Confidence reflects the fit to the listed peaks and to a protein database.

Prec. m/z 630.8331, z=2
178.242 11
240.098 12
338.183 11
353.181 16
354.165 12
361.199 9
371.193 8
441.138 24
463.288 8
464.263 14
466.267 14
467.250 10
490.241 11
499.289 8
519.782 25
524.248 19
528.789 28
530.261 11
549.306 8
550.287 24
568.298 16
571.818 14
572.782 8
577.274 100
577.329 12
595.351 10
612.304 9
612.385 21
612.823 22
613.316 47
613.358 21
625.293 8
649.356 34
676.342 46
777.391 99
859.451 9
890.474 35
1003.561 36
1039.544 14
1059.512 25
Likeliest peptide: QELLTVSERW
Conf.: very strong
Also possible: n/a
Bonds covered: 8 of 9 | Protein: Lysine-specific demethylase 5A (KDM5A, P29375) | Location: 946-955 | Species: Homo sapiens | Order taken from the database: Q1-E2
Explained peaks: 361.199 y2, 490.241 y3, 577.274 y4, 676.342 y5, 777.391 y6, 890.474 y7, 1003.561 y8, 371.193 b3, 528.789 b9^2+, 240.098 b2-H2O, 353.181 b3-H2O, 354.165 b3-NH3, 466.267 b4-H2O, 467.250 b4-NH3, 568.298 b5-NH3, 1039.544 b9-NH3, 519.782 b9-H2O^2+

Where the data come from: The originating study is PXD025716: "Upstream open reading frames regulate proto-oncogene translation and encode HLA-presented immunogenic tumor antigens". The material is from Homo sapiens. Immunopeptidome study searching for HLA class I ligands derived from upstream open reading frames (uORFs) in malignant and benign tissues to find tumor-associated antigens. This deposit holds only benign CD34-enriched hematopoietic progenitor cells from five donors, each measured in 3 to 5 technical replicate injections. Sample details: material: CD34-enriched hematopoietic progenitor cells from mobilized blood; clinical group: benign (no hematological malignancy); extract: HLA class I peptides (W6/32 immunoaffinity); method: nano-LC-MS/MS, Orbitrap Fusion Lumos, CID, positive. Digestion: none; peptides measured without protease treatment. Fragmented by CID.